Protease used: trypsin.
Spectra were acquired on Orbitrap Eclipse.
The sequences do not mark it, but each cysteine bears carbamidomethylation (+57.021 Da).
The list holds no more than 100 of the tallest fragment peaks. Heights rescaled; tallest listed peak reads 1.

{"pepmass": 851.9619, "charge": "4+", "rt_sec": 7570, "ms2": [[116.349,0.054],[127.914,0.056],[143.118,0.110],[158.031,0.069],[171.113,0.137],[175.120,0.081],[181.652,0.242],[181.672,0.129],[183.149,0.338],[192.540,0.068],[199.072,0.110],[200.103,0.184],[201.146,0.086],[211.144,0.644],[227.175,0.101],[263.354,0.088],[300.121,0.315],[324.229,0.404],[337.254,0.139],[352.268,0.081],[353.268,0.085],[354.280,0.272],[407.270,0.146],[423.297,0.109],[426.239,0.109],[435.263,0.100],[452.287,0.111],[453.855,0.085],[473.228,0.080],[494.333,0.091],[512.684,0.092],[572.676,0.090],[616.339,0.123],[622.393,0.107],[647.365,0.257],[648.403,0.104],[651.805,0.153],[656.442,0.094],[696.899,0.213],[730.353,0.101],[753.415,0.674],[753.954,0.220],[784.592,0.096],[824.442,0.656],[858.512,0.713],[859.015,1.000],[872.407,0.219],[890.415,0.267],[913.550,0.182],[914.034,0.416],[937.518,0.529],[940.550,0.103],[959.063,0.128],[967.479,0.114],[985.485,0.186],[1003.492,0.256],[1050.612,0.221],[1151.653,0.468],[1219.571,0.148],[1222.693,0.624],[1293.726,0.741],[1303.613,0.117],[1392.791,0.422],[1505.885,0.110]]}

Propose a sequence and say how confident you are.
LGTTASTEEITDTAVAQPLIVAATLLAHQELAR, probability 0.99

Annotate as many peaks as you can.
175.120 is y1; 616.339 is y5; 753.415 is y6; 824.442 is y7; 937.518 is y8; 1050.612 is y9; 1151.653 is y10; 1222.693 is y11; 1293.726 is y12; 647.365 is y12++; 1392.791 is y13; 696.899 is y13++; 1505.885 is y14; 858.512 is y16++; 572.676 is y16+++; 171.113 is b2; 890.415 is b9; 1003.492 is b10; 1219.571 is b12; 913.550 is y17-H2O++; 914.034 is y17-NH3++; 426.239 is b5-H2O; 872.407 is b9-H2O; 985.485 is b10-H2O; 143.118 is a2; 183.149 is internal-PL-CO; 200.103 is internal-AQ; 211.144 is internal-PL; 227.175 is internal-LI; 324.229 is internal-PLI; 423.297 is internal-PLIV; 452.287 is internal-QPLI; 473.228 is internal-TEEI; 494.333 is internal-PLIVA; 859.015 is y16++ isotope

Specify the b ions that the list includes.
b2, b9, b10 and b12.

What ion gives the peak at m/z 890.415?
m/z 890.415 is labelled b9, which refers to the first 9 residues (LGTTASTEE), charge 1+.

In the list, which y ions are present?
y1, y5, y6, y7, y8, y9, y10, y11, y12, y13, y14 and y16.

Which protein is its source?
Malonyl CoA-acyl carrier protein transacylase (fabD, P9WNG5), residues 44 to 76.